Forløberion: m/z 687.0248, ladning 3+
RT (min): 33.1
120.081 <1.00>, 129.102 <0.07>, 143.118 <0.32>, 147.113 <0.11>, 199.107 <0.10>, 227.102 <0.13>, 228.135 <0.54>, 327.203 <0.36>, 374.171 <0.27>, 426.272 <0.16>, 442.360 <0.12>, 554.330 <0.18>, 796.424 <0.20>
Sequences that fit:
1) [+57.0215]-IGVVQFSNDVFPEFYLK: 0.40
Neutral mass: 2058.053 Da
Annotation: 120.081 -> imm(F), 129.102 -> y_1-H2O+, 143.118 -> a_1+, 147.113 -> y_1+, 199.107 -> int PE-CO, 227.102 -> int PE, 228.135 -> b_2+, 327.203 -> b_3+, 374.171 -> int FPE, 426.272 -> b_4+, 554.330 -> b_5+, 796.424 -> y_6+

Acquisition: Organism: Mus musculus. The sample: material: plantaris tendon; genotype: wild type; treatment: mechanical overload; time: 14 days overload; extract: 4 M guanidine-HCl soluble fraction. Enzyme used for proteolysis: trypsin. Instrument of acquisition: Q Exactive.